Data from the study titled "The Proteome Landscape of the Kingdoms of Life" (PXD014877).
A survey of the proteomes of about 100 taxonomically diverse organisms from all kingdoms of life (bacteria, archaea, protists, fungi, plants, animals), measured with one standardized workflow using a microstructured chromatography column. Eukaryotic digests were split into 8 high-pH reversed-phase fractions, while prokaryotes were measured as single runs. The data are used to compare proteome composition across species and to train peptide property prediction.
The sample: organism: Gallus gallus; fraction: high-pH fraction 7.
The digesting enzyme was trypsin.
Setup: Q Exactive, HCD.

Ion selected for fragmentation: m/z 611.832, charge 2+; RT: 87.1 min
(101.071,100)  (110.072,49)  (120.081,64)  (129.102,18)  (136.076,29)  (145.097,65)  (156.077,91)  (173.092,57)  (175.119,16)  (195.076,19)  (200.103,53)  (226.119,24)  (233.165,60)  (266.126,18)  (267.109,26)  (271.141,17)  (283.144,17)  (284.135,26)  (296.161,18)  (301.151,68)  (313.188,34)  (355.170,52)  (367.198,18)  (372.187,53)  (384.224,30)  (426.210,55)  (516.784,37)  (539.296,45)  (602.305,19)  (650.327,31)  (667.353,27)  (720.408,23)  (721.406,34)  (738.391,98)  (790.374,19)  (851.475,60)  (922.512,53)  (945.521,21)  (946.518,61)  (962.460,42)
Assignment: TAQALAQLAAQH
Certainty: 99%
Mods: none | Cleavages seen: 10 of 11 | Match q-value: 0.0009 | Termini: one end was not made by the enzyme | Order taken from the database: T1-A2
Fragment ions:
(101.071,100)[Imm-Q]  (110.072,49)[Imm-H]  (120.081,64)[none]  (129.102,18)[none]  (136.076,29)[none]  (145.097,65)[a2]  (156.077,91)[y1]  (173.092,57)[b2]  (175.119,16)[none]  (195.076,19)[none]  (200.103,53)[int(AQ)]  (226.119,24)[none]  (233.165,60)[none]  (266.126,18)[y2-H2O]  (267.109,26)[y2-NH3]  (271.141,17)[int(AQA)]  (283.144,17)[b3-H2O]  (284.135,26)[y2]  (296.161,18)[none]  (301.151,68)[b3]  (313.188,34)[int(QAL)]  (355.170,52)[y3]  (367.198,18)[none]  (372.187,53)[b4]  (384.224,30)[int(AQAL)]  (426.210,55)[y4]  (516.784,37)[none]  (539.296,45)[y5]  (602.305,19)[none]  (650.327,31)[y6-NH3]  (667.353,27)[y6]  (720.408,23)[none]  (721.406,34)[none]  (738.391,98)[y7]  (790.374,19)[none]  (851.475,60)[y8]  (922.512,53)[y9]  (945.521,21)[none]  (946.518,61)[none]  (962.460,42)[none]